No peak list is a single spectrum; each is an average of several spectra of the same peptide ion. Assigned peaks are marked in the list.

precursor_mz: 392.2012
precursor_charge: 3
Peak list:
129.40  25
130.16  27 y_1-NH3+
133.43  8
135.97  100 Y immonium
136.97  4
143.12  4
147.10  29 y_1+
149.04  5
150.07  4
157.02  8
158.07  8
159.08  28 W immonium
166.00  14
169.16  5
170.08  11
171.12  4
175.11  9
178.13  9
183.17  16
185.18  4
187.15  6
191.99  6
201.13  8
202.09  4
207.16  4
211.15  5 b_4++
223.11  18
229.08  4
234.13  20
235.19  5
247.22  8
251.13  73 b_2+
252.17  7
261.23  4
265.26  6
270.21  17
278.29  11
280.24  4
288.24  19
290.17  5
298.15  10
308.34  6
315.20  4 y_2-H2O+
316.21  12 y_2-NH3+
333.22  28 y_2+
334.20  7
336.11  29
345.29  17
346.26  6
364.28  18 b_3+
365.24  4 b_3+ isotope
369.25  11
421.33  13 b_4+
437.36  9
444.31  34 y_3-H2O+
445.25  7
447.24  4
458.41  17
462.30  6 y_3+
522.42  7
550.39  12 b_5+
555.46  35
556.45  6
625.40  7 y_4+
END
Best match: LHLGEYEWK
ID confidence: 99%
Modified residues: none
Molecular formula: C56H79N13O15
Calculated mass: 1173.5819 Da
Bond coverage: 7 of 8
Order not fixed by the main ion series: L1-H2

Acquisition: The analysed material came from Zea mays. Fragmentation type: HCD. MS2 resolution: low (0.5 m/z tolerance).